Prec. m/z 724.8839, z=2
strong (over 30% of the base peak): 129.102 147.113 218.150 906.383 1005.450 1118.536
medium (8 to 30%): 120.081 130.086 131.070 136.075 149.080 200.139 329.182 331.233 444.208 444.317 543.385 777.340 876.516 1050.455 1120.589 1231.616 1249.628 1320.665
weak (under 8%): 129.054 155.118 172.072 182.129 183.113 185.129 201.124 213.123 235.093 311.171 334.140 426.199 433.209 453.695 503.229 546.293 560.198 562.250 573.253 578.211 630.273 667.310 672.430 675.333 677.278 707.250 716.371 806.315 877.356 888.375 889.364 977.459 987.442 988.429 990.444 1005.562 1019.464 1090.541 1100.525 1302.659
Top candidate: KAEDEGFEVLIAK
Reliability: almost certain
Other candidates: none
PTMs: none
Elemental formula: C65H105N15O22
Theoretical neutral mass: 1447.7559 Da
Error: -1.8 ppm
Intensity explained: 85%
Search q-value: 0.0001
Source protein: Dihydrolipoyl dehydrogenase (AXG93_369s1030, A0A176VSI1)
Measured neutral mass: 1447.753 Da
Order taken from the database: none
Fragment ions: 120.081 -> imm(F); 129.102 -> y1-H2O; 130.086 -> y1-NH3; 147.113 -> y1; 182.129 -> b2-H2O; 183.113 -> b2-NH3; 185.129 -> int. IA; 200.139 -> b2; 201.124 -> y2-NH3; 218.150 -> y2; 311.171 -> b3-H2O; 329.182 -> b3; 331.233 -> y3; 334.140 -> int. EGF; 426.199 -> b4-H2O; 433.209 -> int. GFEV; 444.208 -> b4; 444.317 -> y4; 453.695 -> b8^2+; 503.229 -> b9^2+; 543.385 -> y5; 573.253 -> b5; 630.273 -> b6; 672.430 -> y6; 716.371 -> parent-NH3^2+; 777.340 -> b7; 876.516 -> y8; 888.375 -> b8-H2O; 889.364 -> b8-NH3; 906.383 -> b8; 977.459 -> a9; 987.442 -> b9-H2O; 988.429 -> b9-NH3; 1005.450 -> b9; 1005.562 -> y9; 1090.541 -> a10; 1100.525 -> b10-H2O; 1118.536 -> b10; 1120.589 -> y10; 1231.616 -> b11; 1249.628 -> y11; 1302.659 -> b12; 1320.665 -> y12

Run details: The biological material was derived from Marchantia polymorpha. The sample was digested using trypsin. Fragment spectra were generated by HCD and measured on Orbitrap Exploris 480.